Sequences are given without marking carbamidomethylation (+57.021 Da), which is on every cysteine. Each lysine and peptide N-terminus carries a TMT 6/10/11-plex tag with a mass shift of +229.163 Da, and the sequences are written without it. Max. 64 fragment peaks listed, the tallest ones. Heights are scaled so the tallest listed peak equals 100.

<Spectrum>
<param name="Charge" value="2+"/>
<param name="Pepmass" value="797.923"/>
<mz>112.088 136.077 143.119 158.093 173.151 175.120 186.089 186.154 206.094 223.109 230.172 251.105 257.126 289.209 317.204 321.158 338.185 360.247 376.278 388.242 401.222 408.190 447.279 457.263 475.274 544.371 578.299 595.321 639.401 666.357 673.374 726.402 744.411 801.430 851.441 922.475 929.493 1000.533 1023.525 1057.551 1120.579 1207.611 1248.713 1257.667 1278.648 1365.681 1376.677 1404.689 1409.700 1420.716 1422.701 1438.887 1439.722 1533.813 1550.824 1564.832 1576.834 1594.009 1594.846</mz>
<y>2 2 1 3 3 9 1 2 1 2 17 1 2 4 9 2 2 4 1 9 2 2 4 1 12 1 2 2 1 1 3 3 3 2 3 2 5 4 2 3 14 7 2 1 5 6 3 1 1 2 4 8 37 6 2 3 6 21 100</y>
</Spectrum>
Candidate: SASPTAGQAGLSYR
Estimated confidence: 0.99
Competing matches: n/a
Modified residues: only the fixed ones
Formula: C65[13C]4H112N19[15N]O23
Explained intensity: 67%
Source protein: Phosphoribosylformylglycinamidine cyclo-ligase (purM, Q0K769)
Location: 2-15
Taxon: Cupriavidus necator
Ions assigned:
imm. R-NH3	112.09
imm. Y	136.08
y1-NH3	158.09
y1	175.12
whole tag	230.17
int(AGQ)	257.13
a1	289.21
b1	317.20
y2-NH3	321.16
y2	338.19
a2	360.25
b2	388.24
y3-NH3	408.19
a3	447.28
b3-H2O	457.26
b3	475.27
y5-NH3	578.30
y5	595.32
y6	666.36
b5	673.37
b6-H2O	726.40
b6	744.41
b7	801.43
y8	851.44
y9	922.48
b8	929.49
b9	1000.53
y10	1023.53
b10	1057.55
y11	1120.58
y12	1207.61
b12	1257.67
y13	1278.65
precursor	1594.85

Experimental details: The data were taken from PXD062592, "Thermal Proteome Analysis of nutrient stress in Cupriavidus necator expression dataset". organism=Cupriavidus necator H16. Sample details: strain: H16; material: cells. Peptides were produced with trypsin as the protease. Instrument for these spectra: Q Exactive. Charge deconvolution was applied to those fragments whose charge was readable.